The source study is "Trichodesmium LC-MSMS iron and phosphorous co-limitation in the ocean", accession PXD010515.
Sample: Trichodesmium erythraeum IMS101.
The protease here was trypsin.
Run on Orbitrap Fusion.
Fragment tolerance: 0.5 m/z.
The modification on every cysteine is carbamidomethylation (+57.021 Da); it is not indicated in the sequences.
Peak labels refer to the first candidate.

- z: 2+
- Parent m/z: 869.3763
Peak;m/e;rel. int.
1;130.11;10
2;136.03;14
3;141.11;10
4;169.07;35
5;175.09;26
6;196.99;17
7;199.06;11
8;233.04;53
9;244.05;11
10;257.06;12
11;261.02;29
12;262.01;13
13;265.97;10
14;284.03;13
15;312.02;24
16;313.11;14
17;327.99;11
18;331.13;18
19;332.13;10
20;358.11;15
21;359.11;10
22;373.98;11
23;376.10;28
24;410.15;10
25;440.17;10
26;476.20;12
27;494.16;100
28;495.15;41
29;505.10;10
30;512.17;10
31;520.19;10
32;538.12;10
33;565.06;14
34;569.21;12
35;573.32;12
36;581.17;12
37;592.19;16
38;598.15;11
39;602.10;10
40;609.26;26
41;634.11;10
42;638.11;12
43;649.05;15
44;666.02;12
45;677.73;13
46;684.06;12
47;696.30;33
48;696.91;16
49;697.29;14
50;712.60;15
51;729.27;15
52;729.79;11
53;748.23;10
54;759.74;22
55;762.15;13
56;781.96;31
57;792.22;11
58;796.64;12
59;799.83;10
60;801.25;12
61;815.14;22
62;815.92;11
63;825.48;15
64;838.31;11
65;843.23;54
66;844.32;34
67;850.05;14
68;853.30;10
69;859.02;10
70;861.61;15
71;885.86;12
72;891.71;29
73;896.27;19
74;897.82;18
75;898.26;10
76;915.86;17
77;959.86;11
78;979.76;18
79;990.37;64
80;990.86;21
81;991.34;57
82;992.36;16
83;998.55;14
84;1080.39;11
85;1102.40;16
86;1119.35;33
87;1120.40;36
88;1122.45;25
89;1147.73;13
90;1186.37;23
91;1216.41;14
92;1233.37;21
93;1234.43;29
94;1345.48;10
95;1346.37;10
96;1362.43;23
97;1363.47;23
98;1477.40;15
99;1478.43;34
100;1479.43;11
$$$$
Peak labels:
175.09 y(1) +R
331.13 y(3) +GV
494.16 y(4) +Y
609.26 y(5) +D
696.30 y(6) +S
843.23 y(7) +F
990.37 y(8) +F
1119.35 y(9) +E
1233.37 y(10) +N
1362.43 y(11) +E
1477.40 y(12) +D
261.02 b(2) +M(ox)L
376.10 b(3) +D
505.10 b(4) +E
748.23 b(6) +NE
257.06 y(2)-17
476.20 y(4)-18
592.19 y(5)-17
1102.40 y(9)-17
1345.48 y(11)-17
358.11 b(3)-18
602.10 b(5)-17
233.04 a(2)
1216.41 y(10)-17 or a(10)
136.03 immonium Y
495.15 y(4) 13C
844.32 y(7) 13C
1363.47 y(11) 13C
Putative IDs:
#1 M(ox)LDENEFFSDYGVR | very strong, 99%
Precursor error: +1.6 ppm
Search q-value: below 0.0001
From protein: Uncharacterized protein (Tery_1943, Q113X7)
Residues: 715-728
Protein's organism: Trichodesmium erythraeum